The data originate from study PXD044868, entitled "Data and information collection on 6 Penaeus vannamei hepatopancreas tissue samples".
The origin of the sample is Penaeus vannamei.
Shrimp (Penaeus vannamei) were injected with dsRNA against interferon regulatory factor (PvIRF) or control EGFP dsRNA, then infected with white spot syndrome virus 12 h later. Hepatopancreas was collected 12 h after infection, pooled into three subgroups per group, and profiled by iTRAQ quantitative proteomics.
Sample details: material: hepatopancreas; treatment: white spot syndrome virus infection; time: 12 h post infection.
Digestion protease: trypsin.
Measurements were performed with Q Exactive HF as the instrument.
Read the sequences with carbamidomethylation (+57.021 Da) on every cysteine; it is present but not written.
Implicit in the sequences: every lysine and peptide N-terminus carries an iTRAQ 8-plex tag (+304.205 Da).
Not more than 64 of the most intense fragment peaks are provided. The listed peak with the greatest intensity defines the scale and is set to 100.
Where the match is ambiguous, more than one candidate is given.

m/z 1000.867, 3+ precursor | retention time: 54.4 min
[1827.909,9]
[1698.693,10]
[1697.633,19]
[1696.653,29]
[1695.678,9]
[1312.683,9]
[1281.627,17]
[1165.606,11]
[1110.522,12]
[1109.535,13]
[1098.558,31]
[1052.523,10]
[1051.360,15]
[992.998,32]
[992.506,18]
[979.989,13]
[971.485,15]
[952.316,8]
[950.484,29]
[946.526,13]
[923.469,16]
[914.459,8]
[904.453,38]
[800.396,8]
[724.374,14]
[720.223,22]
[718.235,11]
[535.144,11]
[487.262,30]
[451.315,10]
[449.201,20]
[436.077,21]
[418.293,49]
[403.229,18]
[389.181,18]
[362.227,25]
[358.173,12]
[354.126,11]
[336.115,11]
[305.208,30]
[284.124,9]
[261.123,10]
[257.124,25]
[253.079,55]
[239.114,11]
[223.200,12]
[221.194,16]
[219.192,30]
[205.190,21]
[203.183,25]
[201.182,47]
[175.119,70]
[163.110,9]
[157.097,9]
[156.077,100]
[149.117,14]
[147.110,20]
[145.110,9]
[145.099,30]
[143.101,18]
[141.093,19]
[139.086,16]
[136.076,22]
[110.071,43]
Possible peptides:
1) LFQDDELFFKPGTGYLYTTH 0.90
PTMs: only the fixed ones | Matched intensity: 26% | Bonds covered: 10 of 19 | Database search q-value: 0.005 | Source protein: Putative serine beta-lactamase-like protein LACTB, mitochondrial (C7M84_020017, A0A423SD19) | Protein positions: 342-361 | Specificity: one end was not made by the enzyme
Fragment ions: 156.077 is y1; 418.293 is b1; 110.071 is Imm-H; 257.124 is y2; 136.076 is Imm-Y; 923.469 is b5; 1109.535 is y10; 946.526 is b10++; 358.173 is y3; 239.114 is y2-H2O; 1165.606 is b7; 261.123 is y4++; 1052.523 is b6; 1312.683 is b8